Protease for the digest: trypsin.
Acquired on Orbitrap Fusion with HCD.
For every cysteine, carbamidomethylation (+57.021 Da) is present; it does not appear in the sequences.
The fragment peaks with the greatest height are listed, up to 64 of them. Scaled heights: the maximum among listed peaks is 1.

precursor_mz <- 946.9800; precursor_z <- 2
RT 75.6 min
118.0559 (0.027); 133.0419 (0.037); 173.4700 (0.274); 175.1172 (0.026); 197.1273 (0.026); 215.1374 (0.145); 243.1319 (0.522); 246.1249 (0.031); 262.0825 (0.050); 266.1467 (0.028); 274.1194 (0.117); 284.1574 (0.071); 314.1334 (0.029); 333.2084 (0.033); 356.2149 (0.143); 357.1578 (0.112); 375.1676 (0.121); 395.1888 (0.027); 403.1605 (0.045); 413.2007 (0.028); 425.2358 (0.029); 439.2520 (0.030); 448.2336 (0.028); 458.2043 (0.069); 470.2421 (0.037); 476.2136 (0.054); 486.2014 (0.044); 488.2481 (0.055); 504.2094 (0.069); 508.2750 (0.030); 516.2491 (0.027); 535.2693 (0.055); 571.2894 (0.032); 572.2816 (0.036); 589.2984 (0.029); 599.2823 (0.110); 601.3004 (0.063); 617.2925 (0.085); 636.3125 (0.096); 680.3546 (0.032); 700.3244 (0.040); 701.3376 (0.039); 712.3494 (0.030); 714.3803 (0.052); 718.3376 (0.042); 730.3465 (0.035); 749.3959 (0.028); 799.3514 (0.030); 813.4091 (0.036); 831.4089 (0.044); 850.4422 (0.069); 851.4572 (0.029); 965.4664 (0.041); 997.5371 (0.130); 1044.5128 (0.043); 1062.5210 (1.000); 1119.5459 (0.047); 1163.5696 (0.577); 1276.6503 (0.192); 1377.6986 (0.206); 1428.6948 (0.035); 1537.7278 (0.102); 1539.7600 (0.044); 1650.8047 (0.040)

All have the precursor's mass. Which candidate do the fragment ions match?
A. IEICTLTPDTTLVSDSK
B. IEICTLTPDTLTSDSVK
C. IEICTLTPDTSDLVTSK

It is B, IEICTLTPDTLTSDSVK. Counting the matched b and y ions gives 14 for A, 17 for B and 13 for C.

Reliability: 99%
Peaks accounted for: C(cam) immonium at 133.04 | a2 at 215.14 | b2 at 243.13 | internal IC-CO at 246.12 | internal CT at 262.08 | internal IC at 274.12 | internal TPD at 314.13 | y3 at 333.21 | b3 at 356.21 | internal ICT-H2O at 357.16 | internal ICT at 375.17 | internal EIC at 403.16 | y4 at 448.23 | internal CTLT at 476.21 | a4 at 488.25 | internal EICT at 504.21 | b4 at 516.25 | y5 at 535.27 | a5 at 589.30 | b5-H2O at 599.28 | b5 at 617.29 | y6 at 636.31 | y13-H2O++ at 680.35 | y7 at 749.40 | b7-H2O at 813.41 | y8 at 850.44 | y9 at 965.47 | y10-H2O at 1044.51 | y10 at 1062.52 | y11 at 1163.57 | y12 at 1276.65 | y13 at 1377.70 | y14 at 1537.73 | y15 at 1650.80